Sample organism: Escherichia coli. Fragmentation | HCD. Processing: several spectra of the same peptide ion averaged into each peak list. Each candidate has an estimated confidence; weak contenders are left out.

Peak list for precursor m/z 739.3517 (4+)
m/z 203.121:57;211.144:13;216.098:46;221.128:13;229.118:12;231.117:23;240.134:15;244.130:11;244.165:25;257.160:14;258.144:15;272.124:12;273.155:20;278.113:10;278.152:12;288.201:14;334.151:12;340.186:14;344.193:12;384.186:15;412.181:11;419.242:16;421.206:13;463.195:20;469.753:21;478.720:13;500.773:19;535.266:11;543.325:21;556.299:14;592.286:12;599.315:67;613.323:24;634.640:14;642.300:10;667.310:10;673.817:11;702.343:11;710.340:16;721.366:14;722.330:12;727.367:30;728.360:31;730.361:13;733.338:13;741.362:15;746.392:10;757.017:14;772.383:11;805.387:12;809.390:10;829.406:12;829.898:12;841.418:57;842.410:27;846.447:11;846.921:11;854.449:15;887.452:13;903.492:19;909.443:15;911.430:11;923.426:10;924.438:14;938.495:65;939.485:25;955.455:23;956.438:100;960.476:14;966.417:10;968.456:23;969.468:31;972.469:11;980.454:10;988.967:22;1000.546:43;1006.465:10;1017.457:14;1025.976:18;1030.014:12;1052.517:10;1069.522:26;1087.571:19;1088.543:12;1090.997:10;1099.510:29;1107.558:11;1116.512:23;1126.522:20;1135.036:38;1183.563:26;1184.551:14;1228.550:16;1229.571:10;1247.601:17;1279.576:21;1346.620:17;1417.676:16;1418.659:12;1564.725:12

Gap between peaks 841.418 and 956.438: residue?
The gap equals 115.020 and corresponds to asparagine (N) with deamidation, which has a residue mass of 115.027.

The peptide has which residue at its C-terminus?
Arginine, symbol R.

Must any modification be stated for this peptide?
Yes. To be listed: deamidation on N20.

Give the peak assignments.
288.201 [y2 +LR], 419.242 [y3 +M], 556.299 [y4 +H], 613.323 [y5 +G], 727.367 [y6 +N], 841.418 [y7 +N], 421.206 [y7^2+], 956.438 [y8 +N[+0.9840]], 478.720 [y8^2+], 1069.522 [y9 +I], 535.266 [y9^2+], 1183.563 [y10 +N], 592.286 [y10^2+], 1346.620 [y11 +Y], 673.817 [y11^2+], 1417.676 [y12 +A], 1564.725 [y13 +F], 846.921 [y14^2+ +K], 911.430 [y15^2+ +E], 968.456 [y16^2+ +N], 1025.976 [y17^2+ +D], 1099.510 [y18^2+ +F], 733.338 [y18^3+], 1135.036 [y19^2+ +A], 757.017 [y19^3+], 1184.551 [y20^2+ +V], 258.144 [b3 +GLS], 710.340 [y6-NH3], 1017.457 [y17-NH3^2+], 1090.997 [y18-NH3^2+], 1126.522 [y19-NH3^2+], 1247.601 [y22-H2O^2+], 240.134 [b3-H2O], 1116.512 [b12-NH3], 244.130 [internal SGV], 842.410 [y7 M+1], 1418.659 [y12 M+1]

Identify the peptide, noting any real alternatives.
GLSQGSGVAFDNEKFAYNIN[+0.9840]NNGHMLR
Confidence: 0.85
Close rivals: GLSQGSGVAFDNEKFAYNINNN[+0.9840]GHMLR, 0.10; GLSQGSGVAFDNEKFAYNINN[+0.9840]NGHMLR, 0.05
Localization is not certain.

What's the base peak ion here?
Identity of m/z 956.438: y8 - the last 8 residues (NNNGHMLR), charge 1+.